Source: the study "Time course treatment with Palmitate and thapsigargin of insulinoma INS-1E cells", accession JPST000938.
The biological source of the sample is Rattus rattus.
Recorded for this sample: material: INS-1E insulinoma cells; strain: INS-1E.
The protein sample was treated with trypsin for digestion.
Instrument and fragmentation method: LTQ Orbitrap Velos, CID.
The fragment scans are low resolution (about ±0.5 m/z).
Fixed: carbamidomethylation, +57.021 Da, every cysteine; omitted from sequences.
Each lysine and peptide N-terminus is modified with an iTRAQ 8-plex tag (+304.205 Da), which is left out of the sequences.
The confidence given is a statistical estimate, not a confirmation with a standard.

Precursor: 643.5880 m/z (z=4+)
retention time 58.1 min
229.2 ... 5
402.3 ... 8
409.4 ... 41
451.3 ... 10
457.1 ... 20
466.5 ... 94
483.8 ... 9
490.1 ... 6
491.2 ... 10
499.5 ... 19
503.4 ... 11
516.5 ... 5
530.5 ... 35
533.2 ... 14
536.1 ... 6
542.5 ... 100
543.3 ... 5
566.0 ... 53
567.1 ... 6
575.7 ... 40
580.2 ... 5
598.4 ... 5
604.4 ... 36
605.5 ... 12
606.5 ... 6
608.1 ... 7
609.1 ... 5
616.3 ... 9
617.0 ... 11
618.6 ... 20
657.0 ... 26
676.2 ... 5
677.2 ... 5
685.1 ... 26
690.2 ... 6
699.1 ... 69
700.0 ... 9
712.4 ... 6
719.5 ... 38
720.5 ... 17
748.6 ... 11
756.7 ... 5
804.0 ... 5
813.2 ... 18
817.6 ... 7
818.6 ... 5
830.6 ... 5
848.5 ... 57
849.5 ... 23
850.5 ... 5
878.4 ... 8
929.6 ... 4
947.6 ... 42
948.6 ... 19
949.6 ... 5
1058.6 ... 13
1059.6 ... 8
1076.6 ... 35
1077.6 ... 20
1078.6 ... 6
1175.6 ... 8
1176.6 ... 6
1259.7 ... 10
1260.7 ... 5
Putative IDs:
* LRQDLEAEHVEVEDTTLNR, probability 0.99
Error: -0.6 ppm; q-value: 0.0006; Measured neutral mass: 2570.323 Da
Peak labels:
229.2 ... 5 (?)
402.3 ... 8 (y(3))
409.4 ... 41 (b(4)++)
451.3 ... 10 (?)
457.1 ... 20 (?)
466.5 ... 94 (?)
483.8 ... 9 (?)
490.1 ... 6 (?)
491.2 ... 10 (?)
499.5 ... 19 (?)
503.4 ... 11 (y(4))
516.5 ... 5 (?)
530.5 ... 35 (b(6)++)
533.2 ... 14 (?)
536.1 ... 6 (?)
542.5 ... 100 (b(11)+++)
543.3 ... 5 (?)
566.0 ... 53 (b(7)++)
567.1 ... 6 (?)
575.7 ... 40 (b(12)+++)
580.2 ... 5 (?)
598.4 ... 5 (?)
604.4 ... 36 (y(5))
605.5 ... 12 (y(5) M+1)
606.5 ... 6 (?)
608.1 ... 7 (?)
609.1 ... 5 (?)
616.3 ... 9 (?)
617.0 ... 11 (?)
618.6 ... 20 (?)
657.0 ... 26 (y(11)++ or b(14)+++)
676.2 ... 5 (?)
677.2 ... 5 (?)
685.1 ... 26 (?)
690.2 ... 6 (?)
699.1 ... 69 (b(9)++)
700.0 ... 9 (?)
712.4 ... 6 (?)
719.5 ... 38 (y(6))
720.5 ... 17 (y(6) M+1)
748.6 ... 11 (?)
756.7 ... 5 (?)
804.0 ... 5 (b(11)-H2O++)
813.2 ... 18 (b(11)++)
817.6 ... 7 (b(4))
818.6 ... 5 (b(4) M+1)
830.6 ... 5 (y(7)-H2O)
848.5 ... 57 (y(7))
849.5 ... 23 (y(7) M+1)
850.5 ... 5 (?)
878.4 ... 8 (y(15)++)
929.6 ... 4 (?)
947.6 ... 42 (y(8))
948.6 ... 19 (y(8) M+1)
949.6 ... 5 (?)
1058.6 ... 13 (y(9)-H2O)
1059.6 ... 8 (?)
1076.6 ... 35 (y(9))
1077.6 ... 20 (?)
1078.6 ... 6 (?)
1175.6 ... 8 (y(10))
1176.6 ... 6 (y(10) M+1)
1259.7 ... 10 (b(8))
1260.7 ... 5 (b(8) M+1)